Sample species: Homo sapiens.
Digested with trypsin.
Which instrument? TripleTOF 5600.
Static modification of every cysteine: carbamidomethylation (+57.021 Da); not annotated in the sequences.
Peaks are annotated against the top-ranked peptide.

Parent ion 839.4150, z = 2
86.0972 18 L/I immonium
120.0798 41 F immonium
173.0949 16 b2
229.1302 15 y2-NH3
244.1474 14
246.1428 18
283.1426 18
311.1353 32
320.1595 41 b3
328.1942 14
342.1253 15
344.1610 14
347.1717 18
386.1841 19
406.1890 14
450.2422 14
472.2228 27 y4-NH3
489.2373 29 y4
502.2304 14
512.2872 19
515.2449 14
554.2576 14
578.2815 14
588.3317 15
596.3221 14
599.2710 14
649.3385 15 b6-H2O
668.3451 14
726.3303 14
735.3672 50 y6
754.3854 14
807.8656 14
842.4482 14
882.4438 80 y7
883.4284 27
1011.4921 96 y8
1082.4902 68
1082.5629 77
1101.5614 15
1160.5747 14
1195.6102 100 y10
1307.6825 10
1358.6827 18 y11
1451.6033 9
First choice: TAFYLAEFFVNEAR (prob. 0.98)
Formula: C80H112N18O22
Calculated mass: 1676.8199 Da
Matched intensity: 48%
Cleavages seen: 7 of 13
Residues whose order the peaks leave open: T1-A2, L5-A6, F9-V10, N11-R14